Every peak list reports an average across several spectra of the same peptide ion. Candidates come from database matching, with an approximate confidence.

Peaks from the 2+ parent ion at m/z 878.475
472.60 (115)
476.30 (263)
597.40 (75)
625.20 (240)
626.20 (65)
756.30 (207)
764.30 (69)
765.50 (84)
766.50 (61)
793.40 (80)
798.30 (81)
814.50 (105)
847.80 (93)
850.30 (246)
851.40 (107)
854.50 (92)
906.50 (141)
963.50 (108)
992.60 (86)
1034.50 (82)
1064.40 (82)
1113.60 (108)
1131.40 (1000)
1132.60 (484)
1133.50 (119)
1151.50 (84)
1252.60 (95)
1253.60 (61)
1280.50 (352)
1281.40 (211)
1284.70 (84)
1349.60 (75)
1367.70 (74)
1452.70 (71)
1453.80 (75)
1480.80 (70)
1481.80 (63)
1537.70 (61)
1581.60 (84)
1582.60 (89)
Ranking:
* Q[Gln->pyro-Glu]LLMRPAISASESITR - firm, 99%
Mods: cyclisation to pyroglutamate on Q1 | Molecular formula: C75H130N22O24S | Monoisotopic mass: 1754.9349 Da | Explained intensity: 76% | Bonds covered: 10 of 15 | Protein match: Histidinol dehydrogenase (hisD, P06988) | Position in protein: 19-34
Peak annotations:
mz,ion
476.30,y(4)+
850.30,y(8)+
963.50,y(9)+
1034.50,y(10)+
1131.40,y(11)+
625.20,b(5)+
793.40,b(7)+
906.50,b(8)+
1064.40,b(10)+
1151.50,b(11)+
1280.50,b(12)+
1367.70,b(13)+
1480.80,b(14)+
1581.60,b(15)+
1113.60,y(11)-H2O+
1349.60,b(13)-H2O+
597.40,a(5)+
1252.60,a(12)+
1452.70,a(14)+
626.20,b(5)+ 13C
851.40,y(8)+ 13C
1132.60,y(11)+ 13C
1281.40,b(12)+ 13C
1481.80,b(14)+ 13C
1582.60,b(15)+ 13C

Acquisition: The origin of the sample is Escherichia coli. Note that fragmentation was by CID. Fragment tolerance: 0.5 m/z.